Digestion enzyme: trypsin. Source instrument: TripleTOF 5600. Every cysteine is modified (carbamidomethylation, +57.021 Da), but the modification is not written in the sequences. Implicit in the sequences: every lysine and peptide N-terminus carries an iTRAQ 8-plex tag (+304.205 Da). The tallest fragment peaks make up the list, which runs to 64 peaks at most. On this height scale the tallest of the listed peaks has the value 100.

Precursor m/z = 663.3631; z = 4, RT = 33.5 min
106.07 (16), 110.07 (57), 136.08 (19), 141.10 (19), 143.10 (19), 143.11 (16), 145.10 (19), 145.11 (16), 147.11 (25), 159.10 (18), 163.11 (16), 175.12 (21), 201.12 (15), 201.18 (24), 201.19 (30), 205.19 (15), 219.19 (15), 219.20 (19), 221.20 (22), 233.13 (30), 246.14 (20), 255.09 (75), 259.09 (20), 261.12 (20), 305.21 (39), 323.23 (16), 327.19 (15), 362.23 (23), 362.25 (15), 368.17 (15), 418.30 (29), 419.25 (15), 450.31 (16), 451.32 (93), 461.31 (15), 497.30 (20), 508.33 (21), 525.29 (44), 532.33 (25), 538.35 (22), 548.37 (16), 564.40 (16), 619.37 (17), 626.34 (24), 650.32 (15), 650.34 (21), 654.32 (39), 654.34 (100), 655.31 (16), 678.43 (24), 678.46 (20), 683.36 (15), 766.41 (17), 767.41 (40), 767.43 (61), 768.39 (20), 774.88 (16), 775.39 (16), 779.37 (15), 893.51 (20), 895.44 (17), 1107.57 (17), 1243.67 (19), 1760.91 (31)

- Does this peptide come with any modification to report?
  Nope.

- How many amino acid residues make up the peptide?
  The peptide has 19 residues.

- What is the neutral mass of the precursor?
  2649.423 Da, obtained as 4 × (m/z − 1.00728).

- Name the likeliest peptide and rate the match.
  GYELVSGGTENHLVLVNLK
Certainty: confident
Also possible: none

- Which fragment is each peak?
  654.34 (b3), 451.32 (y1), 767.43 (b4), 110.07 (H immonium), 525.29 (b2), 305.21 (tag ion), 1760.91 (b14), 626.34 (a3), 362.23 (b1), 497.30 (a2), 678.46 (y3), 136.08 (Y immonium), 564.40 (y2), 774.88 (b12++)

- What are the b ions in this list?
  b1, b2, b3, b4, b12 and b14.